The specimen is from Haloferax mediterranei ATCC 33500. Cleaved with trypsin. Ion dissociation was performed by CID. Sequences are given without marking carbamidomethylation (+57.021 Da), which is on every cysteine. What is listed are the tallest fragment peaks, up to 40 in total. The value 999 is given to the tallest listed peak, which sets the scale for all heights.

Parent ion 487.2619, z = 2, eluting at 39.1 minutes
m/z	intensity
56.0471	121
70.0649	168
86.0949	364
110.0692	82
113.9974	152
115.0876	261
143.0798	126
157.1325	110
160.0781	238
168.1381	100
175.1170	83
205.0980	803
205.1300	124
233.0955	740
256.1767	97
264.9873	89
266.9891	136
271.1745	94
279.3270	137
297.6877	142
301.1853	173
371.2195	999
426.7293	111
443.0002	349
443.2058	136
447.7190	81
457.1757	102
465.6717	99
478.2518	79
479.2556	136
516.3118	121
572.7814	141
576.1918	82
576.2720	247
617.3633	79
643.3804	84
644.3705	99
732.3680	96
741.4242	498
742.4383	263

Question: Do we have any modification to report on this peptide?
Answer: No, none.

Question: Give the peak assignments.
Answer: y1 = 175.1170, y4 = 516.3118, y5 = 644.3705, y6 = 741.4242, y6(2+) = 371.2195, b2 = 233.0955, y2-NH3 = 271.1745, a2 = 205.0980, precursor-H2O(2+) = 478.2518, immonium P = 70.0649, immonium L/I = 86.0949

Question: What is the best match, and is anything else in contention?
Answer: MTPQEVIR
Est. probability: 99%